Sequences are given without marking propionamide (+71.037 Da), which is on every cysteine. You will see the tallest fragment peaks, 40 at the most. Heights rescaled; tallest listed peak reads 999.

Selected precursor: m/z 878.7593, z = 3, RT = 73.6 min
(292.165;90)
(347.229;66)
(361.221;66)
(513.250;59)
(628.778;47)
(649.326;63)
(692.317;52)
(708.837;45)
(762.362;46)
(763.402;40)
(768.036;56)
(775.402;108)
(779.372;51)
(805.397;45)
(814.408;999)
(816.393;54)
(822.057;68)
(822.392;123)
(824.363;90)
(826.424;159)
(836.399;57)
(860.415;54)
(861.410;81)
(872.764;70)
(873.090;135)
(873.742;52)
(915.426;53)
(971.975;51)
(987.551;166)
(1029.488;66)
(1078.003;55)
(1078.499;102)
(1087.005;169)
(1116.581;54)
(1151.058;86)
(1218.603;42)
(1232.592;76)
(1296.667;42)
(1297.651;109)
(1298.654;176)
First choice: GIYKDDIAQVDYVEPSQNTISLK, carrying a calcium ion in place of two protons (+37.947 Da) at an undetermined site
Match probability: 40%
Lower-ranked matches: none of these (prob. 60%)
Assigned peaks: y3 at 347.229, b11++ at 628.778, b6 at 692.317, b7 at 805.397, y21+++ at 822.057, y21+++ M+1 at 822.392, b14++ at 824.363, p-H2O+++ at 872.764, p-NH3+++ at 873.090, y16++ at 915.426, y17++ at 971.975, y9 at 987.551, y18++ at 1029.488, y19-H2O++ at 1078.003, y19-NH3++ at 1078.499, y19++ at 1087.005, y10 at 1116.581, y20++ at 1151.058, y21++ at 1232.592

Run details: The sample was sourced from Homo sapiens. Whole-cell lysates of DIPG cells immunoprecipitated with anti-Flag affinity gel, eluates run on SDS-PAGE, Coomassie-stained bands excised, in-gel digested and analysed by LC-MS/MS on a Q Exactive HF; database search against human UniProt at 1% FDR. Experimental condition: material: anti-Flag immunoprecipitate from whole-cell lysate; extract: Flag affinity pull-down, SDS-PAGE gel bands. Digest: trypsin. Instrument: Q Exactive HF, HCD.